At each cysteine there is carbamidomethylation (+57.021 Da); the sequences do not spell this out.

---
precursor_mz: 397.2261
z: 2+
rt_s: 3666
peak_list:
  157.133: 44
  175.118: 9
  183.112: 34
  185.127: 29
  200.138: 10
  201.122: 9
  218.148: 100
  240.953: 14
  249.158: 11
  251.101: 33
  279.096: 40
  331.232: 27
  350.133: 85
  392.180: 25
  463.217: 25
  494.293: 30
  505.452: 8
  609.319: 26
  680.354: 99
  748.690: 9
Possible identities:
1. IADYIAK, probability 0.98
PTMs: none | Bond coverage: 5 of 6 | Precursor neutral mass: 792.438 Da
Peaks accounted for:
a2: 157.133
b2: 185.127
y2-H2O: 200.138
y2-NH3: 201.122
y2: 218.148
int(DY-CO): 251.101
int(DY): 279.096
y3: 331.232
int(ADY): 350.133
int(DYI): 392.180
b4: 463.217
y4: 494.293
y5: 609.319
y6: 680.354

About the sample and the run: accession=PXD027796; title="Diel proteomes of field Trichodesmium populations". Conditions of this sample: organism: Trichodesmium; material: colonies of mixed morphology; setting: open ocean surface, subtropical Atlantic; extract: SDS protein extract, tryptic digest. The digestion used trypsin. Data acquired on Q Exactive HF.